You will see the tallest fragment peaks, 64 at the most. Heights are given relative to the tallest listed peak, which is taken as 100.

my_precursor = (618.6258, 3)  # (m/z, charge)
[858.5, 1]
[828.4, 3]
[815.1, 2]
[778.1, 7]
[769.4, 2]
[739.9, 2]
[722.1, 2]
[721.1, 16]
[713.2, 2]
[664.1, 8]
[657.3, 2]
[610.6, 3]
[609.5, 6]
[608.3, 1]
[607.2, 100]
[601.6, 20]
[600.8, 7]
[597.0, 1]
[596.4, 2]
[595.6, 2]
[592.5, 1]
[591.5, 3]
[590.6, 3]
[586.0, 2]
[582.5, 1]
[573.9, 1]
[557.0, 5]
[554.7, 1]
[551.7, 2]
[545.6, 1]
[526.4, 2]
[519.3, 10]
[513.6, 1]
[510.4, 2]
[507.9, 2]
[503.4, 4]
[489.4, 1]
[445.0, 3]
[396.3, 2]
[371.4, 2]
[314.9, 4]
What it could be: {"EGLNNM[+15.9949]QYFISTHGAR": "99%"}
Elemental formula: C79H120N24O26S | Calculated mass: 1852.8526 Da | Precursor mass error: +1.6 ppm | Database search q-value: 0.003
Marked peaks:
  314.9 y6²⁺
  371.4 y7²⁺
  396.3 b4-H2O
  445.0 y8²⁺
  519.3 y13³⁺
  526.4 y9²⁺
  590.6 y10²⁺
  664.1 y11²⁺
  721.1 y12²⁺
  778.1 y13²⁺

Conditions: Proteins were proteolysed with trypsin. MS2 resolution: low (0.5 m/z tolerance).